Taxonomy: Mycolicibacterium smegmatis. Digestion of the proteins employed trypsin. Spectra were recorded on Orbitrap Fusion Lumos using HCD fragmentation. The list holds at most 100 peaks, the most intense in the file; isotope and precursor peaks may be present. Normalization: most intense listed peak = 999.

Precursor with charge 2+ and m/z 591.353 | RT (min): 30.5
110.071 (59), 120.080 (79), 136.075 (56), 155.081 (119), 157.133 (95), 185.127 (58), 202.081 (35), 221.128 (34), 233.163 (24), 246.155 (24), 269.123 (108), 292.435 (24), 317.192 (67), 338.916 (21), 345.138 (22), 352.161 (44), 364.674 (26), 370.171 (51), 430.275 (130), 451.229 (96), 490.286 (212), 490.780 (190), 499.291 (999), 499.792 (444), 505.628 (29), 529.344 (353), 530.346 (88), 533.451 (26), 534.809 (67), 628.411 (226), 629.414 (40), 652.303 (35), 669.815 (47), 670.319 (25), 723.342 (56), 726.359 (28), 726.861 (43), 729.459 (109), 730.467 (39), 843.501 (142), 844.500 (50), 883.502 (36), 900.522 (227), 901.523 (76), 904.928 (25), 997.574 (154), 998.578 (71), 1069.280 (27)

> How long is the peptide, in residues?
12 residues in total.

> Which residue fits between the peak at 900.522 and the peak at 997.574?
The residue matching the gap of 97.052 is proline (P), residue mass 97.053.

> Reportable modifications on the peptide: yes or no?
No, nothing to report.

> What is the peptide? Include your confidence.
LAPGNTVVLAAR
Certainty: 0.99

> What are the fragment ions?
155.081 = PG internal, 157.133 = a(2), 185.127 = b(2), 246.155 = y(2), 269.123 = PGN internal, 317.192 = y(3), 370.171 = PGNT internal, 430.275 = y(4), 490.286 = y(10)-H2O++, 490.780 = y(10)-NH3++, 499.291 = y(10)++, 499.792 = y(10)++ iso1, 529.344 = y(5), 530.346 = y(5) iso1, 534.809 = y(11)++, 628.411 = y(6), 629.414 = y(6) iso1, 729.459 = y(7), 730.467 = y(7) iso1, 843.501 = y(8), 844.500 = y(8) iso1, 883.502 = y(9)-NH3, 900.522 = y(9), 901.523 = y(9) iso1, 997.574 = y(10), 998.578 = y(10) iso1

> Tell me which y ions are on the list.
y2, y3, y4, y5, y6, y7, y8, y9, y10 and y11.